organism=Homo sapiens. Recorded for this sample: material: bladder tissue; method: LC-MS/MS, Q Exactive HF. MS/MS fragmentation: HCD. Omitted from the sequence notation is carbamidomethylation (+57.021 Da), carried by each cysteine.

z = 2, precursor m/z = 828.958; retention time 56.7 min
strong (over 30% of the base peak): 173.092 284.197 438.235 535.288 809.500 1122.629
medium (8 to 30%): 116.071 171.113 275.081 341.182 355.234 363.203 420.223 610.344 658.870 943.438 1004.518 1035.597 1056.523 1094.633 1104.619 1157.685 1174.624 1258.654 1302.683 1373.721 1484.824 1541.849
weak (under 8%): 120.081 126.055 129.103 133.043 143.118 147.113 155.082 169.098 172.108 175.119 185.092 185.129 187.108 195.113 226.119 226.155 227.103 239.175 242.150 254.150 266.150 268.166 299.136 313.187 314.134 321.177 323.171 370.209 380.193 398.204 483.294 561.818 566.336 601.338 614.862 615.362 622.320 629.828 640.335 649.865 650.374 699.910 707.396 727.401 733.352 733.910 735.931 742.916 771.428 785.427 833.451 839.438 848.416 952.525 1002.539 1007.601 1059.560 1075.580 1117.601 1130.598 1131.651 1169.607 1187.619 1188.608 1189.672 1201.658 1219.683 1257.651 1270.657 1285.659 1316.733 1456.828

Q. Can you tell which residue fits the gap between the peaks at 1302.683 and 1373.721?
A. Observed difference: 71.038. Matching residue: alanine (A). Residue mass: 71.037.

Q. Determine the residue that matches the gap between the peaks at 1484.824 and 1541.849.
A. The peaks are 57.025 apart, matching glycine (G) with residue mass 57.021.

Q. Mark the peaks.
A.
y1: 116.071
y2: 173.092
y4: 341.182
y5: 438.235
y6: 535.288
y7: 622.320
y9: 848.416
y10: 1004.518
y11: 1117.601
y12: 1174.624
y13: 1302.683
y14: 1373.721
b2: 171.113
b3: 284.197
b4: 355.234
b5: 483.294
b8: 809.500
b10: 1035.597
b11: 1122.629
b11^2+: 561.818
b12: 1219.683
b12^2+: 610.344
b13: 1316.733
b13^2+: 658.870
b14^2+: 707.396
b15: 1484.824
b15^2+: 742.916
b16: 1541.849
b16^2+: 771.428
y2-H2O: 155.082
y3-H2O: 226.119
y4-H2O: 323.171
y8-H2O: 733.352
y13-NH3: 1285.659
b11-H2O: 1104.619
b12-H2O^2+: 601.338
b13-H2O^2+: 649.865
b15-H2O^2+: 733.910
a2: 143.118
a10: 1007.601
a11: 1094.633
a15: 1456.828
internal-PA: 169.098
internal-SP: 185.092
internal-LA: 185.129
internal-PP: 195.113
internal-PE: 227.103
internal-PPA: 266.150
internal-LAQ: 313.187
internal-PES: 314.134
internal-PPPA: 363.203
internal-LAQG: 370.209
internal-PPPAG: 420.223

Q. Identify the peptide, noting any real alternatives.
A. GLLAQGLRPESPPPAGP, confident